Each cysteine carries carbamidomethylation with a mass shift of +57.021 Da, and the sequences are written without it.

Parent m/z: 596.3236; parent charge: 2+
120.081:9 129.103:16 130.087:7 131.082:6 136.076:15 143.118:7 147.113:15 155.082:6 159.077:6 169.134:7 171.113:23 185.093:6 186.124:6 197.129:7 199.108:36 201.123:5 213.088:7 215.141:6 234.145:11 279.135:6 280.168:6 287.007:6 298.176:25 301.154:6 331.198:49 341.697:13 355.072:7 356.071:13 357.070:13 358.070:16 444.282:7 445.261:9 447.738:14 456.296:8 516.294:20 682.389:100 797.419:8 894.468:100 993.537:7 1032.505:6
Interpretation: TPVPDPEALPR
Conf.: 0.99
Lower-ranked matches: none
Calculated monoisotopic mass: 1190.6295 Da | Share of listed intensity explained: 57% | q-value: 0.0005 | Termini: one end was not made by the enzyme | Residues whose order the peaks leave open: T1-P2, P6-E7, A8-R11
What each peak is: {"y8": 894.468, "y6": 682.389, "b2": 199.108, "b3": 298.176, "a2": 171.113, "y8^2+": 447.738, "y6^2+": 341.697, "y4": 456.296, "y7": 797.419, "internal-PV-28": 169.134, "y9": 993.537, "internal-PD": 213.088, "internal-PV": 197.129, "internal-PD-28": 185.093, "b3-18": 280.168}

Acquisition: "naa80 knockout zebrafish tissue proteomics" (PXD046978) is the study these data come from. The sample was taken from Danio rerio. Conditions of this sample: material: gut; genotype: wild type. Enzyme used for proteolysis: trypsin. The instrument was Orbitrap Exploris 480, and the fragmentation method was HCD.